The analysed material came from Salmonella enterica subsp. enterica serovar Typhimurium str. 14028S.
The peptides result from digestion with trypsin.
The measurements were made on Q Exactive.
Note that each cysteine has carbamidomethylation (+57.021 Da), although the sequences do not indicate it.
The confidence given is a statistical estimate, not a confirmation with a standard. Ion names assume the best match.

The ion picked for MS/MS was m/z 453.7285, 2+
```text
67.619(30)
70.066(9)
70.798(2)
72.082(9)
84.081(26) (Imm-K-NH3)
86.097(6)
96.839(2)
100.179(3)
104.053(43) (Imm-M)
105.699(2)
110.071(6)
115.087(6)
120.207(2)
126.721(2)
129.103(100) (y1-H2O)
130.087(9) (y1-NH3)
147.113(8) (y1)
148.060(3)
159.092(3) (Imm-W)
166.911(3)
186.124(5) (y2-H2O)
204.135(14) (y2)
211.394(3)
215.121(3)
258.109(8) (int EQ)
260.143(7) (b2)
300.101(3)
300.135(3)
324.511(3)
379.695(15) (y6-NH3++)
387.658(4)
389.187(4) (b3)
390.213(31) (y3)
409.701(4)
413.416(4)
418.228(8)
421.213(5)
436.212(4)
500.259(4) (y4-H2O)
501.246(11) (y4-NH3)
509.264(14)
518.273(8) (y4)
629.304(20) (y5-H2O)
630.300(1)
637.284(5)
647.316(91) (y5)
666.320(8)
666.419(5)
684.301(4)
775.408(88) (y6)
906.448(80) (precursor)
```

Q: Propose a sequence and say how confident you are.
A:
1) MKEQWGK: 99%

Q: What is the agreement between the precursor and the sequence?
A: The error is -0.5 ppm, given a calculated m/z of 453.7287.